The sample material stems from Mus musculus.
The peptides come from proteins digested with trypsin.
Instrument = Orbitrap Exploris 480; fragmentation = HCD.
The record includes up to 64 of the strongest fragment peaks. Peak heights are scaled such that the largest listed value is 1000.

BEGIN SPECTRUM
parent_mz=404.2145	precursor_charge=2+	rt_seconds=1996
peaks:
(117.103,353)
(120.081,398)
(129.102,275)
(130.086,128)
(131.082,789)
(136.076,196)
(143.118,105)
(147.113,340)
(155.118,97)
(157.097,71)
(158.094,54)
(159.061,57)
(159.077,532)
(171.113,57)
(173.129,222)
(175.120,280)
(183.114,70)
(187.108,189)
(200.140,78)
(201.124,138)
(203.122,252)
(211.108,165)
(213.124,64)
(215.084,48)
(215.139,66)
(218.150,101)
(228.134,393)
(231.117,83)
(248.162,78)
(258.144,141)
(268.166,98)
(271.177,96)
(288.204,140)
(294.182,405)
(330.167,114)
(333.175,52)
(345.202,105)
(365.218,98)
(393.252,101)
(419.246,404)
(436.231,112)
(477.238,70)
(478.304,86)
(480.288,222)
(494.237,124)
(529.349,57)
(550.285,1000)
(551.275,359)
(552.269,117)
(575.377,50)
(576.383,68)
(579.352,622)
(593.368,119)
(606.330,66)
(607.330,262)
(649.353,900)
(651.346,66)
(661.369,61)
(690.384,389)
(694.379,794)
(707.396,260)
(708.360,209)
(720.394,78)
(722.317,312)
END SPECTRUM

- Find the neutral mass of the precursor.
  Mass (neutral) 806.414 Da, computed as (m/z − 1.00728) × 2.

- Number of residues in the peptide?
  7 amino acid residues.

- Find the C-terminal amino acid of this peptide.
  Arginine (R).

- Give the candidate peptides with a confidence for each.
  SAVMMLR
Reliability: almost certain, 99%
Could also be: none close

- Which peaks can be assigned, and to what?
  550.285 = y4 | 649.353 = y5 | 131.082 = a2 | 159.077 = b2 | 419.246 = y3 | 175.120 = y1 | 258.144 = b3 | 288.204 = y2 | 271.177 = y2-NH3 | 720.394 = y6 | 158.094 = y1-NH3

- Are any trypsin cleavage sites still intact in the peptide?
  No site was missed.

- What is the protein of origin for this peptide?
  Isocitrate dehydrogenase [NAD] subunit alpha, mitochondrial (Idh3a, Q9D6R2), residues 310 to 316.